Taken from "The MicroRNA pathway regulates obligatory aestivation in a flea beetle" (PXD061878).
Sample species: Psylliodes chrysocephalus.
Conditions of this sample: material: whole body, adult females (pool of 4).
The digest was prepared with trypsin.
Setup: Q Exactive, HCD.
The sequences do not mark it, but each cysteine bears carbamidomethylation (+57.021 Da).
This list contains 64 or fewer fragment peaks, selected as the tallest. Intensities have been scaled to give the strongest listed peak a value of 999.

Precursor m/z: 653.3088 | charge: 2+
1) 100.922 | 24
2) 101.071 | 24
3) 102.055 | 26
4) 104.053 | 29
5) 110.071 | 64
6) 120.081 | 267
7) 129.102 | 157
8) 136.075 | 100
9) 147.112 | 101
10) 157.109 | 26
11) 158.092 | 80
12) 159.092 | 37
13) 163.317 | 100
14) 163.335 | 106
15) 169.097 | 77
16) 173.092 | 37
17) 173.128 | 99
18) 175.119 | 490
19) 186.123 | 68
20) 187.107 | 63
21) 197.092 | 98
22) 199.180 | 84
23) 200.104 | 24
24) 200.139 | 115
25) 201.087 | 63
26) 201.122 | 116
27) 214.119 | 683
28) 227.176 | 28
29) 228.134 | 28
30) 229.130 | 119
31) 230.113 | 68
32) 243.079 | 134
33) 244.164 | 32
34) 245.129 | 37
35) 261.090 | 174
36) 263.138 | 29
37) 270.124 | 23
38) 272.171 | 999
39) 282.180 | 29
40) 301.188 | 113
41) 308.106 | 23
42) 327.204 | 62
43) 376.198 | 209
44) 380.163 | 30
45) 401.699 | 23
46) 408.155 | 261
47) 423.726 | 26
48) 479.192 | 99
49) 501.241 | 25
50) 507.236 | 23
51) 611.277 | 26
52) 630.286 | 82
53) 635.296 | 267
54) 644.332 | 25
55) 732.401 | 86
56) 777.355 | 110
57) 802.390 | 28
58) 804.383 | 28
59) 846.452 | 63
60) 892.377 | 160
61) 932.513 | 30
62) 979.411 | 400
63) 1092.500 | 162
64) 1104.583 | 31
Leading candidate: VNISDFENDPR (confidence 99%)
Modifications: none
Error: +2.6 ppm
Share of listed intensity explained: 57%
Bond coverage: 8 of 10
From protein: RAP domain-containing protein (PSYICH_LOCUS3204, A0A9P0G4P3)
Location: 131-141
Precursor neutral mass: 1304.603 Da
Order not fixed by the main ion series: V1-N2, N8-D9
Annotated peaks:
1) 100.922 | 24 n/a
2) 101.071 | 24 n/a
3) 102.055 | 26 imm E
4) 104.053 | 29 n/a
5) 110.071 | 64 n/a
6) 120.081 | 267 imm F
7) 129.102 | 157 n/a
8) 136.075 | 100 n/a
9) 147.112 | 101 n/a
10) 157.109 | 26 y1-18
11) 158.092 | 80 y1-17
12) 159.092 | 37 n/a
13) 163.317 | 100 n/a
14) 163.335 | 106 n/a
15) 169.097 | 77 n/a
16) 173.092 | 37 n/a
17) 173.128 | 99 internal-IS-28
18) 175.119 | 490 y1
19) 186.123 | 68 a2
20) 187.107 | 63 n/a
21) 197.092 | 98 b2-17
22) 199.180 | 84 n/a
23) 200.104 | 24 n/a
24) 200.139 | 115 internal-NI-28
25) 201.087 | 63 n/a
26) 201.122 | 116 internal-IS
27) 214.119 | 683 b2
28) 227.176 | 28 n/a
29) 228.134 | 28 internal-NI
30) 229.130 | 119 n/a
31) 230.113 | 68 n/a
32) 243.079 | 134 n/a
33) 244.164 | 32 n/a
34) 245.129 | 37 n/a
35) 261.090 | 174 n/a
36) 263.138 | 29 n/a
37) 270.124 | 23 n/a
38) 272.171 | 999 y2
39) 282.180 | 29 n/a
40) 301.188 | 113 n/a
41) 308.106 | 23 n/a
42) 327.204 | 62 b3
43) 376.198 | 209 n/a
44) 380.163 | 30 n/a
45) 401.699 | 23 n/a
46) 408.155 | 261 n/a
47) 423.726 | 26 n/a
48) 479.192 | 99 n/a
49) 501.241 | 25 y4
50) 507.236 | 23 n/a
51) 611.277 | 26 n/a
52) 630.286 | 82 y5
53) 635.296 | 267 n/a
54) 644.332 | 25 n/a
55) 732.401 | 86 n/a
56) 777.355 | 110 y6
57) 802.390 | 28 n/a
58) 804.383 | 28 n/a
59) 846.452 | 63 n/a
60) 892.377 | 160 y7
61) 932.513 | 30 n/a
62) 979.411 | 400 y8
63) 1092.500 | 162 y9
64) 1104.583 | 31 n/a